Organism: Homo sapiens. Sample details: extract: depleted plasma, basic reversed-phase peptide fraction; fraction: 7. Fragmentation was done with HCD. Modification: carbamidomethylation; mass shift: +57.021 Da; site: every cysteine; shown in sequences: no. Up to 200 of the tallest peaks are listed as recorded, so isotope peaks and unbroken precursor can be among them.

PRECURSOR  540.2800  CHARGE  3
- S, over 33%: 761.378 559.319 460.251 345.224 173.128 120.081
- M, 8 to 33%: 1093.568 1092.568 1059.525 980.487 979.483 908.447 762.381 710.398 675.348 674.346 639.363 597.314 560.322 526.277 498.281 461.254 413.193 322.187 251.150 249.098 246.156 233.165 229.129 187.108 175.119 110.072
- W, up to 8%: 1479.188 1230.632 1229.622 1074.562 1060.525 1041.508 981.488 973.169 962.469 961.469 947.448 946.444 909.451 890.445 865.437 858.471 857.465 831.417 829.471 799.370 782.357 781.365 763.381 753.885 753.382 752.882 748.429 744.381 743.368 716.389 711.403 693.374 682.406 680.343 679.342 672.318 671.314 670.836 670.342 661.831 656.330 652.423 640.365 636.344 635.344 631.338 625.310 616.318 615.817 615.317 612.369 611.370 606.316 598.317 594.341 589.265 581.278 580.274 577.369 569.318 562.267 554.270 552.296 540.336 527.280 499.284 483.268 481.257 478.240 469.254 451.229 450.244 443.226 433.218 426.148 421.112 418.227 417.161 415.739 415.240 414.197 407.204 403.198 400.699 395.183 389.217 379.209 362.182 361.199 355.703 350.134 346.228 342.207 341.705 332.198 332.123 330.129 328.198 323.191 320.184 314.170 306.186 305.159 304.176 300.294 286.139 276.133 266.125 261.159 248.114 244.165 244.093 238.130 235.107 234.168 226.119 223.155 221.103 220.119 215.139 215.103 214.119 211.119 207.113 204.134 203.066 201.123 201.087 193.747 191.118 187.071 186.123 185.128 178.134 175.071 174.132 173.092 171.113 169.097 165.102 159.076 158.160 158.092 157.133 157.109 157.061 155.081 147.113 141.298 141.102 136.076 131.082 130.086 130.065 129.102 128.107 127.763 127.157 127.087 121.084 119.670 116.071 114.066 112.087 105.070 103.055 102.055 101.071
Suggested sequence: IFQHLAFSDVDVAR via the M+1 peak (0.90)
Mods: none
Chemical formula: C74H112N20O21
Matched intensity: 77%
Bond coverage: 13 of 13
Protein match: Plasma kallikrein (KLKB1, P03952)
Taxon: Homo sapiens
Observed mass: 1617.818 Da (M+1 peak)
Residues whose order the peaks leave open: none
Ion assignments:
101.07 → imm. Q
110.07 → imm. H
112.09 → imm. R-NH3
120.08 → imm. F
121.08 → imm. F isotope
157.11 → y(1)-H2O
157.13 → internal-LA-CO
158.09 → y(1)-NH3
171.11 → internal-VA
175.07 → internal-SD-CO
175.12 → y(1)
185.13 → internal-LA
187.11 → internal-DV-CO
203.07 → internal-SD
207.11 → internal-FS-CO
215.10 → internal-DV
223.16 → internal-HL-CO
229.13 → y(2)-NH3
233.17 → a(2)
234.17 → a(2) isotope
235.11 → internal-FS
238.13 → internal-QH-CO
246.16 → y(2)
251.15 → internal-HL
261.16 → b(2)
266.13 → internal-QH
276.13 → internal-FQ
286.14 → internal-DVA
314.17 → internal-VDV
320.18 → b(5)^2+
322.19 → internal-HLA
323.19 → internal-HLA isotope
328.20 → y(3)-NH3
330.13 → internal-DVD
332.12 → internal-FSD-H2O
332.20 → internal-LAF
345.22 → y(3)
346.23 → y(3) isotope
350.13 → internal-FSD
355.70 → b(6)^2+
379.21 → internal-QHL
389.22 → b(3)
413.19 → internal-FQH
414.20 → internal-FQH isotope
417.16 → internal-SDVD
443.23 → y(4)-NH3
450.24 → internal-QHLA
460.25 → y(4)
461.25 → y(4) isotope
469.25 → internal-HLAF
498.28 → a(4)
499.28 → a(4) isotope
526.28 → b(4)
527.28 → b(4) isotope
559.32 → y(5)
560.32 → y(5) isotope
606.32 → y(11)-H2O^2+
611.37 → a(5)
612.37 → a(5) isotope
615.32 → y(11)^2+
615.82 → y(11)^2+ isotope
616.32 → y(11)^2+ 2nd isotope
639.36 → b(5)
640.37 → b(5) isotope
656.33 → y(6)-H2O
670.34 → y(12)-H2O^2+
674.35 → y(6)
675.35 → y(6) isotope
679.34 → y(12)^2+
682.41 → a(6)
693.37 → b(6)-NH3
710.40 → b(6)
711.40 → b(6) isotope
743.37 → y(7)-H2O
752.88 → y(13)^2+
753.38 → y(13)^2+ isotope
753.89 → y(13)^2+ 2nd isotope
761.38 → y(7)
762.38 → y(7) isotope
763.38 → y(7) 2nd isotope
829.47 → a(7)
857.47 → b(7)
858.47 → b(7) isotope
908.45 → y(8)
909.45 → y(8) isotope
961.47 → y(9)-H2O
962.47 → y(9)-H2O isotope
979.48 → y(9)
980.49 → y(9) isotope
981.49 → y(9) 2nd isotope
1041.51 → b(9)-H2O
1059.53 → b(9)
1060.53 → b(9) isotope
1074.56 → y(10)-H2O
1092.57 → y(10)
1093.57 → y(10) isotope
1229.62 → y(11)
1230.63 → y(11) isotope